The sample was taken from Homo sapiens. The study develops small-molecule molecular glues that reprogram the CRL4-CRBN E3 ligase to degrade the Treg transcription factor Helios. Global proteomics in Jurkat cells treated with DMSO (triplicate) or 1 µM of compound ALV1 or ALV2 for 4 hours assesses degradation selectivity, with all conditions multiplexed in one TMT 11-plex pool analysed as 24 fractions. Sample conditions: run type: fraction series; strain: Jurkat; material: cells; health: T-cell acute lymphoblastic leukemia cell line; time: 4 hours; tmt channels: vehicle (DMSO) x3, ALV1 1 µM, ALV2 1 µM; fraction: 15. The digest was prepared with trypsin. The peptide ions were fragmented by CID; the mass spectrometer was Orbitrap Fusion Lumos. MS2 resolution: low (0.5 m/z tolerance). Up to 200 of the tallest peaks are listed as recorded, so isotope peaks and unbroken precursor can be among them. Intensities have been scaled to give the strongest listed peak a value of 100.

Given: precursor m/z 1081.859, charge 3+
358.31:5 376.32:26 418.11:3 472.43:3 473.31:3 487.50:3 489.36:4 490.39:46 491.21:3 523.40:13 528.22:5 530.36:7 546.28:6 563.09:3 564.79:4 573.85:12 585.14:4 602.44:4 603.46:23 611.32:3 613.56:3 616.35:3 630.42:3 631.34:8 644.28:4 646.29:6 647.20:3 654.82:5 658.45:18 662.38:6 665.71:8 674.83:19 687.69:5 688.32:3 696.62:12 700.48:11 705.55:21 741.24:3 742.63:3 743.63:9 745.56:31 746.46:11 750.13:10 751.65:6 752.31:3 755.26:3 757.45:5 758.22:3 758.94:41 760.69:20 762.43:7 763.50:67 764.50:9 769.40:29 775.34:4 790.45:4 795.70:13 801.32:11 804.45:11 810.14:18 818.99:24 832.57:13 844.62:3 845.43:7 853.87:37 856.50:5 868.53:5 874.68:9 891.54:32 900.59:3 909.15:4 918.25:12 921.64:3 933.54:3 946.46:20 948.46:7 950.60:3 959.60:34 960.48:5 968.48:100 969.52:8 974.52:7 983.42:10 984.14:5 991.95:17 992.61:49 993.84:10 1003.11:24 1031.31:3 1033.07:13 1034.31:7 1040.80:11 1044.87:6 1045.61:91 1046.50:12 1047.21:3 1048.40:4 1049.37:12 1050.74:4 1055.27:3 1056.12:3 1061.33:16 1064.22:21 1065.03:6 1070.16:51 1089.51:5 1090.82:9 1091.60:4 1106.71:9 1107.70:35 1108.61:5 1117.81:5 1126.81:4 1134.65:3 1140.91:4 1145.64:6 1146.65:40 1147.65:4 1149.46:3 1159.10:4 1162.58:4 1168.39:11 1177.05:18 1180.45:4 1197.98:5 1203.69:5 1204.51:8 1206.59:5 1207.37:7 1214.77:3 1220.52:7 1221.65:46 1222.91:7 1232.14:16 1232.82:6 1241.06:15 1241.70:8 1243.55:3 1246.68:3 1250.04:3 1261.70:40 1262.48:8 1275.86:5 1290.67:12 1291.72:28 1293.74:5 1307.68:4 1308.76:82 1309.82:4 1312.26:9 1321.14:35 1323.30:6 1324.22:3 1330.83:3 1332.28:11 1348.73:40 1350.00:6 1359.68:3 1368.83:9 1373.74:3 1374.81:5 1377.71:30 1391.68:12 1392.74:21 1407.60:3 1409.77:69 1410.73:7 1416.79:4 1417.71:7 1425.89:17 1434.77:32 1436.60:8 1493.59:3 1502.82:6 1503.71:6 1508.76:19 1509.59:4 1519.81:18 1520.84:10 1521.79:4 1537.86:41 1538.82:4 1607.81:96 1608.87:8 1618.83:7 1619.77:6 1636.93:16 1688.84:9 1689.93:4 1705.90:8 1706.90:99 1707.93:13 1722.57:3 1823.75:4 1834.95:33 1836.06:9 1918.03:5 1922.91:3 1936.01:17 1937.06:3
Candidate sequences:
* (+229.16)-QTAQSSNVTDSC(+57.02)VVQTSNDTQC(+57.02)LNK(+229.16) (98%)
Formula: C124[13C]8H221N37[15N]2O51S2
Matched intensity: 68%
Backbone bonds with an ion: 22 of 24
Protein: Centrosomal protein kizuna (KIZ, Q2M2Z5)
Position in protein: 196-220
Protein's organism: Homo sapiens
Interpreted peaks:
ion	m/z
y1	376.32
y2-18	472.43
y2	490.39
y2+i	491.21
b3	530.36
y3	603.46
b4	658.45
y10^2	705.55
b5	745.56
y4	763.50
y4+i	764.50
b13^2	804.45
y12-18^2	810.14
y12^2	818.99
b6	832.57
b14^2	853.87
y13^2	868.53
y5	891.54
b15^2	918.25
b7	946.46
b16-18^2	959.60
b16^2	968.48
y15^2	991.95
y6	992.61
b17-18^2	1003.11
b8	1045.61
b8+i	1046.50
y7	1107.70
y7+i	1108.61
b9	1146.65
b9+i	1147.65
b20^2	1177.05
y8-18	1203.69
y19^2	1206.59
y8	1221.65
b21-18^2	1232.14
b21^2 or y20-18^2	1241.06
b10	1261.70
y9-18	1290.67
y9-17	1291.72
y21^2	1293.74
y9	1308.76
y9+i	1309.82
b22-18^2	1312.26
b22^2	1321.14
b11	1348.73
b23-18^2	1368.83
b23^2	1377.71
y10-18	1391.68
y10-17	1392.74
y10	1409.77
y10+i	1410.73
b24-18^2	1425.89
b24^2	1434.77
b12	1508.76
b12+i	1509.59
y11-18	1519.81
y11-18+i	1520.84
y11	1537.86
y11+i	1538.82
b13	1607.81
b13+i	1608.87
y12	1636.93
b14-18	1688.84
b14-18+i	1689.93
b14	1706.90
b14+i	1707.93
b15	1834.95
b15+i	1836.06
b16-18	1918.03
b16	1936.01
b16+i	1937.06